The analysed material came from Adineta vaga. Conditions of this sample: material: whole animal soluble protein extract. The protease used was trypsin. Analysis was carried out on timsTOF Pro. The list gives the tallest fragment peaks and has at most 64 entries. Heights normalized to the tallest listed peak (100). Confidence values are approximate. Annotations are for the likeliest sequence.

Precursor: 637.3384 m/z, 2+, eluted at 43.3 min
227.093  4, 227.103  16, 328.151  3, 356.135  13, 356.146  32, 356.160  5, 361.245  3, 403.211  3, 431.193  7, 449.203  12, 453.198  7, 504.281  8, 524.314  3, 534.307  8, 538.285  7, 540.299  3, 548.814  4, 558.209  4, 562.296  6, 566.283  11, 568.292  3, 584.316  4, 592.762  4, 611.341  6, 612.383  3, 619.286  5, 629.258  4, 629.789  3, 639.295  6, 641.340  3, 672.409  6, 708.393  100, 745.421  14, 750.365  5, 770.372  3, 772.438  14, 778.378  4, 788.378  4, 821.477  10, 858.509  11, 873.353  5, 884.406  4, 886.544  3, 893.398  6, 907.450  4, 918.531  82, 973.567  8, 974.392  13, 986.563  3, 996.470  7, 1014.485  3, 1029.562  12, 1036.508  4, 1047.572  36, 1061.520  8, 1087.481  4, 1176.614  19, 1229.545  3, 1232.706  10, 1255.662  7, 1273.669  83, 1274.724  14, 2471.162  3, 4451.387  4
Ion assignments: 227.103 (b_2) | 328.151 (a_3) | 356.146 (b_3) | 361.245 (y_3) | 449.203 (int PSYT) | 453.198 (b_4) | 538.285 (a_5) | 566.283 (b_5) | 611.341 (y_5) | 708.393 (y_6) | 750.365 (b_7) | 821.477 (y_7) | 918.531 (y_8) | 996.470 (b_9-H2O) | 1014.485 (b_9) | 1029.562 (y_9-H2O) | 1047.572 (y_9) | 1176.614 (y_10) | 1273.669 (precursor)
Peptide: PEEPIPSYTIK
Confidence in the match: high
Formula: C59H92N12O19; Calculated monoisotopic mass: 1272.6602 Da; Error: +1.6 ppm; Residues the ladder does not order: I10-K11